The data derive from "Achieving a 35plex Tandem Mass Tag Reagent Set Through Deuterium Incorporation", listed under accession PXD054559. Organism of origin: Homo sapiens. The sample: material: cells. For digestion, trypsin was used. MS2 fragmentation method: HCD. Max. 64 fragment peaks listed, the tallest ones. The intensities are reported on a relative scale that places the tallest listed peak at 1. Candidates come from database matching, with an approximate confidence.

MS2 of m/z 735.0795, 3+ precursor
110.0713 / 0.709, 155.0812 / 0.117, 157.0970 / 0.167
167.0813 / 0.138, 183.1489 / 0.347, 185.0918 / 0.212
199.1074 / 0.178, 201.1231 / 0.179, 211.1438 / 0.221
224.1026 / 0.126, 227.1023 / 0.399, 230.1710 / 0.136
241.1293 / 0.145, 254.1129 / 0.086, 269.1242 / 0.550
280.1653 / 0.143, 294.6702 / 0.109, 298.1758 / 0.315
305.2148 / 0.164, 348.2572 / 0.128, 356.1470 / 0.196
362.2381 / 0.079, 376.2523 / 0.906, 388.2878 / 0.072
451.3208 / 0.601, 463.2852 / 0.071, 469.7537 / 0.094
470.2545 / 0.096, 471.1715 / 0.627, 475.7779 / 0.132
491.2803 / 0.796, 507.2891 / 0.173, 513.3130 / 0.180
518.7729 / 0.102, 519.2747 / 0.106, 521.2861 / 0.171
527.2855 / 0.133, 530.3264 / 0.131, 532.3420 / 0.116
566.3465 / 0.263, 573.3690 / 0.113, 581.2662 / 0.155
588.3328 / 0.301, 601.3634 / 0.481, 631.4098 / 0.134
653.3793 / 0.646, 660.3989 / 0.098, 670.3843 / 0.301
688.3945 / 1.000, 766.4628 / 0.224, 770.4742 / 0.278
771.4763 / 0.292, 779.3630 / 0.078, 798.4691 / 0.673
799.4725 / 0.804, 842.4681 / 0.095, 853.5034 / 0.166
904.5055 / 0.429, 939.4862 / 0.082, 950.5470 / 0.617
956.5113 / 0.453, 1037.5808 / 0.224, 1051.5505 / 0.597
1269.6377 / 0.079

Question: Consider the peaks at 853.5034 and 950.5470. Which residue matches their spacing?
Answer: The peaks are 97.0436 apart, matching proline (P) with residue mass 97.0528.

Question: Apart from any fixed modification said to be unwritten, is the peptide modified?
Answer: Yes. Modification entry: a TMTpro tag on the N-terminus and a TMTpro tag on K17.

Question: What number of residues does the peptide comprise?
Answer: Residue count: 17.

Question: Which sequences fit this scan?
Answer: [TMTpro]-APGASPGNPLSPSLSDK[TMTpro]
Confidence in the match: 99%

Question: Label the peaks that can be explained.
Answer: internal PGN at 269.12 | internal PLS-H2O at 280.17 | internal PLS at 298.18 | whole tag at 305.21 | a1 at 348.26 | b1 at 376.25 | y1 at 451.32 | y6++ at 475.78 | b3 at 530.33 | y2 at 566.35 | a4 at 573.37 | b4 at 601.36 | y3 at 653.38 | a5 at 660.40 | b5-H2O at 670.38 | b5 at 688.39 | y4 at 766.46 | b7 at 842.47 | y5 at 853.50 | b8-NH3 at 939.49 | y6 at 950.55 | b8 at 956.51 | y7 at 1037.58
Likely co-fragmented peptide: [TMTpro]-NLVTGDHIPTPQDLPQR [z=3] - y4 at 513.31 | b2 at 532.34 | b3 at 631.41 | b6 at 904.51 | y9 at 1051.55